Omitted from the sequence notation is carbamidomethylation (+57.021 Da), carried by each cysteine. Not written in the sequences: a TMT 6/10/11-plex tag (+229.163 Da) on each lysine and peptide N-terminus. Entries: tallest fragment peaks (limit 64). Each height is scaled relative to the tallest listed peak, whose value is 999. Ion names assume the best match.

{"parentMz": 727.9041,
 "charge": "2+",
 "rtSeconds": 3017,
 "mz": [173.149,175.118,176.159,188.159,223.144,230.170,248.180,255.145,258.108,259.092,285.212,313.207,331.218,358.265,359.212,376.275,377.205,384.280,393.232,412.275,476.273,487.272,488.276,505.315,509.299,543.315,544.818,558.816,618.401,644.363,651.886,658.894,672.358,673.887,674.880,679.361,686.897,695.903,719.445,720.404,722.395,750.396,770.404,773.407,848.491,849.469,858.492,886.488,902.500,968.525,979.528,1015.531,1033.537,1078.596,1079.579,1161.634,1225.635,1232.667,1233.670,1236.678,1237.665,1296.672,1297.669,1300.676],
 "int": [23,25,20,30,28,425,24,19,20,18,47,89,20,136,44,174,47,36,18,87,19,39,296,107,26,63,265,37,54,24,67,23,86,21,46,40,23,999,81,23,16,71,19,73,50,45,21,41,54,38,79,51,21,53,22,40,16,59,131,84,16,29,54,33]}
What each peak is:
230.170  intact tag
358.265  y(1)-H2O
376.275  y(1)
377.205  b(1)
412.275  b(2)-CH4SO
476.273  b(2)
505.315  y(2)
543.315  b(3)-CH4SO
618.401  y(3)
672.358  b(4)-CH4SO
695.903  precursor-CH4SO^2+
719.445  y(4)
773.407  b(5)-CH4SO
848.491  y(5)
886.488  b(6)-CH4SO
979.528  y(6)
1015.531  b(7)-CH4SO
1078.596  y(7)
Suggested sequence: M(+15.99)VMETIEK
Estimated confidence: fairly high, 90%
PTMs: oxidation on M1
Molecular formula: C57[13C]8H113N11[15N]2O19S2
Calculated mass: 1453.7926 Da
Mass error: +0.7 ppm
Cleavages seen: 7 of 7

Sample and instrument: The study covers Homo sapiens and Mus musculus. Recorded for this sample: method: TMT isobaric labelling, high pH reversed-phase fractionation, nanoLC-MS/MS DDA; fraction: fraction 11. Cleaved with trypsin. Tandem mass spectra were obtained by HCD.